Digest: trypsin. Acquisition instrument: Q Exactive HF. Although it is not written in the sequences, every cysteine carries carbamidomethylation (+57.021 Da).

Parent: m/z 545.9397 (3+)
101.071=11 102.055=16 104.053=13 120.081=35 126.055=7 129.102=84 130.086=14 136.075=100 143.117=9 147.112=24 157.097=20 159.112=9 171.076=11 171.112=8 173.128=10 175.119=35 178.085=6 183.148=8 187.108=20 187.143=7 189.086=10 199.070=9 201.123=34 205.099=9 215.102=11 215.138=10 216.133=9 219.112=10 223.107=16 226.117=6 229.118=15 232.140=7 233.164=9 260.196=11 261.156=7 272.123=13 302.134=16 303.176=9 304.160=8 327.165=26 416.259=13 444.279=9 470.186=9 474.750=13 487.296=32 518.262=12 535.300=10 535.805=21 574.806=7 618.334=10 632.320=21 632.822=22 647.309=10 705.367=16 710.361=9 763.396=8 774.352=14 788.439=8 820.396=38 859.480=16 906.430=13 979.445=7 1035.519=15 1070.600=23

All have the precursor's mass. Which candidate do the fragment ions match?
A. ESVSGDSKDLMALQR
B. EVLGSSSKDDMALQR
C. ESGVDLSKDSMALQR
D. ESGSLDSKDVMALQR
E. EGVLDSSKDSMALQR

Answer: C, ESGVDLSKDSMALQR. Matching b and y ions: 6 for A, 6 for B, 13 for C, 6 for D and 10 for E.

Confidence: 99%
Annotated peaks: 101.071 imm. Q, 102.055 a1, 104.053 imm. M, 175.119 y1, 189.086 a2, 199.070 b2-18, 272.123 internal GVD, 303.176 y2, 416.259 y3, 470.186 b5-18, 474.750 y8^2, 487.296 y4, 518.262 y9^2, 574.806 y10^2, 618.334 y5, 632.320 y11^2, 632.822 y11^2 iso1, 705.367 y6, 710.361 y13^2, 820.396 y7, 1035.519 y9